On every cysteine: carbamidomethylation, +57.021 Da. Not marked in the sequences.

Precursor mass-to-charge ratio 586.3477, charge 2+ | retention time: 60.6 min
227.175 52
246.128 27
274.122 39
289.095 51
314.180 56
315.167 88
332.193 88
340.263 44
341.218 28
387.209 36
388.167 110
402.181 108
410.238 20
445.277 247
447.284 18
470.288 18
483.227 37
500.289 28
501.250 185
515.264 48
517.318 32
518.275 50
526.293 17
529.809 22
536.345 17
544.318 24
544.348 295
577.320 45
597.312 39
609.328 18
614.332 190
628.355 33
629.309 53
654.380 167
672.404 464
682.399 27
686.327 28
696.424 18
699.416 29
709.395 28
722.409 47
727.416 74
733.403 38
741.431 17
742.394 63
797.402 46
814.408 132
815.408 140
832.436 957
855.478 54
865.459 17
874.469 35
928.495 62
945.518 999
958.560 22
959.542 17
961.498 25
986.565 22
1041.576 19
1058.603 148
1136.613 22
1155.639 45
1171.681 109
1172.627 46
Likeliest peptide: LLLCQVLQGK
How sure: 0.99
PTMs: only the fixed ones
Molecular formula: C52H94N14O14S
Precursor error: +1.2 ppm
Observed mass: 1170.681 Da
Order taken from the database: Q8-K10
Interpreted peaks:
- 332.193: y3
- 445.277: y4
- 544.348: y5
- 672.404: y6
- 832.436: y7
- 945.518: y8
- 1058.603: y9
- 529.809: y9(2+)
- 227.175: b2
- 340.263: b3
- 500.289: b4
- 628.355: b5
- 727.416: b6
- 314.180: y3-18
- 315.167: y3-17
- 815.408: y7-17
- 928.495: y8-17
- 1041.576: y9-17
- 1171.681: precursor
- 246.128: int. LC-28
- 274.122: int. LC
- 289.095: int. CQ
- 341.218: int. QVL
- 387.209: int. LLC
- 388.167: int. CQV
- 402.181: int. LCQ
- 501.250: int. LCQV
- 515.264: int. LLCQ

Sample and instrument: The sample was prepared from Adineta vaga. Experimental condition: material: whole animal soluble protein extract. Enzymatic digestion was performed using trypsin. Data acquired on timsTOF Pro.